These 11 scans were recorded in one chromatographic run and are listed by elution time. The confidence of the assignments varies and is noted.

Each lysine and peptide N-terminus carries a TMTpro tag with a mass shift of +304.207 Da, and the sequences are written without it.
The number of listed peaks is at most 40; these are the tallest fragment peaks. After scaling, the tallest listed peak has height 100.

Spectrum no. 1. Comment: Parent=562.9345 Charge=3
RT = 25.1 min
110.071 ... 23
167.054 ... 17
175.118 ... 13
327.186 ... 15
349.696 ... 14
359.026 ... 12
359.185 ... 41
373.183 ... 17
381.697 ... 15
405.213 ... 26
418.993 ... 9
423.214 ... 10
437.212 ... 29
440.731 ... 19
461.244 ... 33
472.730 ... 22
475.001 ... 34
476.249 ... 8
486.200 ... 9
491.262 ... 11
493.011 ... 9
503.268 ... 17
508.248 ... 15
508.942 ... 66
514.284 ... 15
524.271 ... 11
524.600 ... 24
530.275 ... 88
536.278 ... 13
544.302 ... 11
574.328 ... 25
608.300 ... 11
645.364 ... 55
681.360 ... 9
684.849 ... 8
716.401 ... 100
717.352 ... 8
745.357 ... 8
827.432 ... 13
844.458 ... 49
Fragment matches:
ion	m/z
y1	175.118
y4	461.244
y5	574.328
y6	645.364
y7	716.401
y8	844.458
y9(2+)	491.262
b5(2+)	486.200
y3-NH3	373.183
y7-H2O(2+)	349.696
y8-NH3	827.432
b3-H3PO4	608.300
b4-H3PO4	745.357
b5-H3PO4(2+)	437.212
b6-H3PO4(2+)	472.730
b7-H3PO4(2+)	508.248
precursor-H3PO4(3+)	530.275
imm. H	110.071
Top candidate: SM(ox)S(ph)HQAAIASQR (80%); S(ph)M(ox)SHQAAIASQR (20%)
Positional isomers that this scan does not fully resolve.

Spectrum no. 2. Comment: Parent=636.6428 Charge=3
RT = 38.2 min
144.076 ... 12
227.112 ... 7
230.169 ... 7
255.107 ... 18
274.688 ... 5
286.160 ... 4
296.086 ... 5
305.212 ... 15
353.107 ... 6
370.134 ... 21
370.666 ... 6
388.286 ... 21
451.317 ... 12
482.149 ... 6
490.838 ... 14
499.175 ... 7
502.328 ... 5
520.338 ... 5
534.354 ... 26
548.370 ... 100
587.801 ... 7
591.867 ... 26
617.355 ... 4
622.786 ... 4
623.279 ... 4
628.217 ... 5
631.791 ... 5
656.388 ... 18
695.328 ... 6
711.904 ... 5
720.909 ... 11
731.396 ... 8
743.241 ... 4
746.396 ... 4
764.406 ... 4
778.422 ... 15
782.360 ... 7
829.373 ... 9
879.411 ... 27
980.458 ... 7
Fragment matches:
ion	m/z
y7	695.328
y8	782.360
y9	879.411
y10	980.458
b5	829.373
b5-H3PO4	731.396
cleaved tag	305.212
Top candidate: SQS(ph)AAVTPSSSTSSAR (40%); S(ph)QSAAVTPSSSTSSAR (30%); something else (30%)
Positional isomers that this scan does not fully resolve.

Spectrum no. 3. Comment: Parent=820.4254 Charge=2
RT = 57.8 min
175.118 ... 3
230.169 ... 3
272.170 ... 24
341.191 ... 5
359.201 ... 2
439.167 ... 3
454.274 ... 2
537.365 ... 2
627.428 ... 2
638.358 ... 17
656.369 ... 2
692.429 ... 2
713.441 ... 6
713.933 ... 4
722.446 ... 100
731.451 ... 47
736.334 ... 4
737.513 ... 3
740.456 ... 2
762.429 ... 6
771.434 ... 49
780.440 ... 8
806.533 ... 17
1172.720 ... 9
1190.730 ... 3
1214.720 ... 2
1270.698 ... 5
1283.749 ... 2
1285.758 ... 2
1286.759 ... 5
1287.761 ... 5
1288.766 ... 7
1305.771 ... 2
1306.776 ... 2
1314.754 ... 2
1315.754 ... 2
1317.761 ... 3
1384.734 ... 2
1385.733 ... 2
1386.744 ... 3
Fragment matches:
ion	m/z
y1	175.118
y2	272.170
y3	439.167
y6	736.334
b1	737.513
y3-H3PO4	341.191
y4-H3PO4	454.274
y6-H3PO4	638.358
b2-H3PO4	806.533
b6-H3PO4	1270.698
precursor-H3PO4(2+)	771.434
Top candidate: KS(ph)PSIS(ph)PR (98%)
Calculated mass: 1638.8393 Da; Cleavages seen: 5 of 7; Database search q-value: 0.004

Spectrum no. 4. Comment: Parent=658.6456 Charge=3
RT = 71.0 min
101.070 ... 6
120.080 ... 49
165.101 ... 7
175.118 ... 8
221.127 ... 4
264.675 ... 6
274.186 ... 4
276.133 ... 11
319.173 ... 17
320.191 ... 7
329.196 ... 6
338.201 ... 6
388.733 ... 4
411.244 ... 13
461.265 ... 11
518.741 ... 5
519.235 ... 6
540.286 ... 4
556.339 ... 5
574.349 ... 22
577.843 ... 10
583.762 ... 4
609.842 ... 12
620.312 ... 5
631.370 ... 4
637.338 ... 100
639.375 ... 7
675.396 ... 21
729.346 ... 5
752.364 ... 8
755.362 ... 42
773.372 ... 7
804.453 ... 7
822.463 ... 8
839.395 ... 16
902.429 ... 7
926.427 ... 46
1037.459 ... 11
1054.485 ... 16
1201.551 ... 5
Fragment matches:
ion	m/z
y1	175.118
y2	274.186
y3	411.244
y4	540.286
y5	637.338
y5(2+)	319.173
y6	752.364
y7	839.395
y8	926.427
y9	1054.485
y10	1201.551
b4	773.372
y5-NH3	620.312
y9-NH3	1037.459
y9-H2O(2+)	518.741
y9-NH3(2+)	519.235
b2-H3PO4	461.265
b3-H3PO4	574.349
b4-H3PO4	675.396
b4-H2O	755.362
b5-H3PO4	822.463
b5-H2O	902.429
int. FQ	276.133
imm. Q	101.070
imm. F	120.080
Top candidate: S(ph)SLTFQSSDPEHVR (65%); SS(ph)LTFQSSDPEHVR (30%)
Positional isomers that this scan does not fully resolve.

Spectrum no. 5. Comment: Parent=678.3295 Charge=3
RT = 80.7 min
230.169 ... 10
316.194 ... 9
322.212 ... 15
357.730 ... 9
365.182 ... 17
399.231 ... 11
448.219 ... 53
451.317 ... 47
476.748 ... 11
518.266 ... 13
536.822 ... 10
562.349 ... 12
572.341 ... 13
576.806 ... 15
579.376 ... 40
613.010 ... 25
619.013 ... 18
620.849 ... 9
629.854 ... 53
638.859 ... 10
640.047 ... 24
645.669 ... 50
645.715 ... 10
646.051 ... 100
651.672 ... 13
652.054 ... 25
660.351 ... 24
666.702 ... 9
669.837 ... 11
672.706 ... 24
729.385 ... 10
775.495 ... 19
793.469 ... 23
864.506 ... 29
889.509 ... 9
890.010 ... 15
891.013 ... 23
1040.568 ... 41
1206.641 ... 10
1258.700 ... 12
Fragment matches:
ion	m/z
y7	729.385
y10	1040.568
b3(2+)	365.182
b3-H3PO4(2+)	316.194
b5-H3PO4(2+)	448.219
b8-H3PO4	1206.641
precursor-H3PO4(3+)	645.669
Top candidate: TRS(ph)PS(ph)PTLGESLAPR (45%); something else (55%)

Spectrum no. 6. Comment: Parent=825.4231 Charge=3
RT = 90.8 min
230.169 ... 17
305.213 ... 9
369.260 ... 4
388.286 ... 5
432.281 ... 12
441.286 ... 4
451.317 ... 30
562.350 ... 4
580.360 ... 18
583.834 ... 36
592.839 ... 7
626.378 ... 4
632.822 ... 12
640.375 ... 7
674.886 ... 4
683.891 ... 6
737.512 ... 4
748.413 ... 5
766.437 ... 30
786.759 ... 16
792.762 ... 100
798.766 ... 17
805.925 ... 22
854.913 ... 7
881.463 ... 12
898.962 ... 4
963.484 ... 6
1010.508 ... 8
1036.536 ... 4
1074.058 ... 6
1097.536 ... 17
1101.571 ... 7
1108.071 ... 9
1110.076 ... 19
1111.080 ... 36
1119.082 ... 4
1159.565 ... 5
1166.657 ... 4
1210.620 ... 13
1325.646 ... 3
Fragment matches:
ion	m/z
y1	451.317
y2	580.360
y3	766.437
y4	881.463
y5	1010.508
y6	1097.536
y7	1210.620
y8	1325.646
b1	737.512
b1(2+)	369.260
b6(2+)	632.822
b10(2+)	854.913
y2-H2O	562.350
b3-H3PO4(2+)	432.281
b6-H3PO4	1166.657
b6-H3PO4(2+)	583.834
b7-H3PO4(2+)	640.375
b8-H3PO4(2+)	683.891
b9-H3PO4(2+)	748.413
b10-H3PO4(2+)	805.925
b11-H3PO4(2+)	898.962
b12-H3PO4(2+)	963.484
precursor-H3PO4(3+)	792.762
cleaved tag	305.213
Top candidate: KGS(ph)STDISEDWEK (65%); KGSS(ph)TDISEDWEK (20%); KGSST(ph)DISEDWEK (10%)
Positional isomers that this scan does not fully resolve.

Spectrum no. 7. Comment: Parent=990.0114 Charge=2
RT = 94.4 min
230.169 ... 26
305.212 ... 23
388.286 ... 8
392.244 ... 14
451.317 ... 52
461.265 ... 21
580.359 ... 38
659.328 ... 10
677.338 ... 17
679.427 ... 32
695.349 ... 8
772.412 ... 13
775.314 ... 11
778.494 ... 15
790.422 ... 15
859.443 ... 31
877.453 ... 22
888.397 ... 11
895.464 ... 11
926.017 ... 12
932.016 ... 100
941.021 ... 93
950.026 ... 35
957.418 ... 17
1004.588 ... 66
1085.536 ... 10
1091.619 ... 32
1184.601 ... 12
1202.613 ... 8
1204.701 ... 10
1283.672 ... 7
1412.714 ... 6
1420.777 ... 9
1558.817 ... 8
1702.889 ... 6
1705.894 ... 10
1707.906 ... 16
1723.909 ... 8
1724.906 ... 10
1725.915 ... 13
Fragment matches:
ion	m/z
y1	451.317
y2	580.359
y3	679.427
y4	778.494
y6	1004.588
y7	1091.619
y8	1204.701
y10	1420.777
b1	392.244
b4	775.314
b5	888.397
b2-H3PO4	461.265
b4-H3PO4	677.338
b5-H3PO4	790.422
b6-H3PO4	877.453
b6-H2O	957.418
b9-H3PO4	1202.613
precursor-H3PO4(2+)	941.021
cleaved tag	305.212
Top candidate: SS(ph)SELSPEVVEK (95%)
Calculated mass: 1978.0157 Da; Cleavages seen: 9 of 11; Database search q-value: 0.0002

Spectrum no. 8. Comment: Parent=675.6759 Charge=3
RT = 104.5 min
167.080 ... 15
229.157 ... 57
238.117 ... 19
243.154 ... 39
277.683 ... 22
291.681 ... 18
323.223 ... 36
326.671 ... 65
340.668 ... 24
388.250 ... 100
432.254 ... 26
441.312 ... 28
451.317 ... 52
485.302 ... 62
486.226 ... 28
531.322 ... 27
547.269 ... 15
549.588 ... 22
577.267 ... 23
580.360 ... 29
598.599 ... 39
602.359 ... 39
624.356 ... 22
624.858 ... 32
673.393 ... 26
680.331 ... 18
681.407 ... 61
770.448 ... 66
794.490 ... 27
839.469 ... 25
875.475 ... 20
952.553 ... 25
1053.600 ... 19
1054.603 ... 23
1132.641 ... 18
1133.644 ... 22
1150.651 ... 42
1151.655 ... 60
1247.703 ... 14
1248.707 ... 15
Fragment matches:
ion	m/z
y4	432.254
y5	531.322
y6	602.359
y7	673.393
y8	770.448
b1	486.226
b3	680.331
y9-H3PO4	839.469
y10-H3PO4	952.553
y11-H3PO4	1053.600
y12-H3PO4	1150.651
y13-H3PO4	1247.703
y13-H3PO4(2+)	624.356
b2-H3PO4	485.302
y13-H3PO4(2+) 13C	624.858
y11-H3PO4 13C	1054.603
y12-H3PO4 13C	1151.655
y13-H3PO4 13C	1248.707
Top candidate: T(ph)PPPPTLS(ph)PAAVTVGR (99%)
Calculated mass: 2024.0069 Da; Cleavages seen: 7 of 15

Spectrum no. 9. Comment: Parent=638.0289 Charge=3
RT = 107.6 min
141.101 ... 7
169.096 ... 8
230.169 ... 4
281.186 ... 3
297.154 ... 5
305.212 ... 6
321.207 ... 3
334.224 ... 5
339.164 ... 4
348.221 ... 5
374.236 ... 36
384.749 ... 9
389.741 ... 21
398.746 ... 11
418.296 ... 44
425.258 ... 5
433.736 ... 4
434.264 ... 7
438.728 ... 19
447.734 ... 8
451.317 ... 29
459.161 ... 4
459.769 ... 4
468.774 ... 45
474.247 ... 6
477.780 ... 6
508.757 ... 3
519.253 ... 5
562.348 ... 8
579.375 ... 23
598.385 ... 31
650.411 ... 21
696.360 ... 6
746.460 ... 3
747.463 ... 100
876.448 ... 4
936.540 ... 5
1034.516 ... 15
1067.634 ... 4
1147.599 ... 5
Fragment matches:
ion	m/z
y1	451.317
y2	579.375
y3	650.411
y4	747.463
y4(2+)	374.236
b1	418.296
b3	696.360
y2-NH3	562.348
b3-H3PO4	598.385
b5-H2O	876.448
b7-H2O	1034.516
b8-H3PO4	1067.634
b8-H2O	1147.599
int. PA-CO	141.101
int. PA	169.096
int. PAQ	297.154
cleaved tag	305.212
Top candidate: LPT(ph)PTASLPAQK (95%)
Calculated mass: 1911.0728 Da; Cleavages seen: 6 of 11

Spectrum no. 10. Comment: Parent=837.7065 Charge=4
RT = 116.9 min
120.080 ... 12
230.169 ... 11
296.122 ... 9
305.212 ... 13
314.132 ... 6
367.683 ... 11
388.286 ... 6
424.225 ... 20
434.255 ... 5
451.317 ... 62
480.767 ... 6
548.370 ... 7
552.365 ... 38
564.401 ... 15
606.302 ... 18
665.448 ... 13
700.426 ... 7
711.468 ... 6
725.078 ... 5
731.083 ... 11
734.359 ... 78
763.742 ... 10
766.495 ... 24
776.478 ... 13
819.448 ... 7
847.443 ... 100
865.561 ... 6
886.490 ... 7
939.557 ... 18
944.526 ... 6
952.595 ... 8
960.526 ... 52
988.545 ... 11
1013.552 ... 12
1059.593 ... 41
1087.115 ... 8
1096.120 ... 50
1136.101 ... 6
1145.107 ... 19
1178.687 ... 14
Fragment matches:
ion	m/z
y1	451.317
y2	552.365
y3	665.448
y4	766.495
y5	865.561
y6	952.595
y8	1178.687
y12(2+)	988.545
y15(2+)	1145.107
y15(3+)	763.742
b1	434.255
b3	606.302
b4	734.359
b5	847.443
b6	960.526
b7	1059.593
y12-H3PO4(2+)	939.557
y15-H3PO4(2+)	1096.120
y15-H2O(2+)	1136.101
a5	819.448
int. PSE-H2O	296.122
int. PSE	314.132
int. PSEPTK	944.526
cleaved tag	305.212
Top candidate: EGDQLIVPSEPTKS(ph)PESVTLTK (85%); EGDQLIVPSEPT(ph)KSPESVTLTK (10%)
Positional isomers that this scan does not fully resolve.
Calculated mass: 3346.8095 Da; Cleavages seen: 14 of 21; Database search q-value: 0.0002

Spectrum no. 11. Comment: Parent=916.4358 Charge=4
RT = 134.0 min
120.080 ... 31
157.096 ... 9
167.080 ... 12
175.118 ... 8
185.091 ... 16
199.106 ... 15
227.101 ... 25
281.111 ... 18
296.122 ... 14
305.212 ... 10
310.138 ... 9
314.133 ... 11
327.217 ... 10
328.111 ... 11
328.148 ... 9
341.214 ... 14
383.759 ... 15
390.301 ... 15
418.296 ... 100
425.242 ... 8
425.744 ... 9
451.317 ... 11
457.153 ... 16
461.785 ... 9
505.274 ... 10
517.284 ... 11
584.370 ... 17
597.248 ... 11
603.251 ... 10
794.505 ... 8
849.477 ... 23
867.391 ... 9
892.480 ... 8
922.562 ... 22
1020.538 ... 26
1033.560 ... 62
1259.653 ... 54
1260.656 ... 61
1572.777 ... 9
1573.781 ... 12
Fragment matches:
ion	m/z
y1	175.118
y7	849.477
y7(2+)	425.242
y9	1033.560
y9(2+)	517.284
y11	1259.653
y14	1572.777
b1	418.296
b5	892.480
b6	1020.538
b3-H3PO4	584.370
b5-H3PO4	794.505
b6-H3PO4	922.562
a1	390.301
int. PS-CO	157.096
int. PS-H2O	167.080
int. PS	185.091
int. TP	199.106
int. PE	227.101
int. TPD-H2O	296.122
int. PET-H2O	310.138
int. TPD	314.133
int. PDD	328.111
int. PET	328.148
int. PDDE	457.153
int. PS(ph)PLQ	603.251
cleaved tag	305.212
y11 13C	1260.656
y14 13C	1573.781
Top candidate: IPS(ph)PLQPETEGTPDDEPSEPEPSPSTLIYR (90%)
Calculated mass: 3661.7249 Da; Cleavages seen: 8 of 29; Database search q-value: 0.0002

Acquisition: Phosphoproteomics runs (pSer/pThr/pTyr) of TMT-labelled multiplexed samples, acquired in several TMT batches, each fractionated before LC-MS. Sample conditions: fraction: 5. Digestion enzyme: trypsin. Fragmentation method: HCD.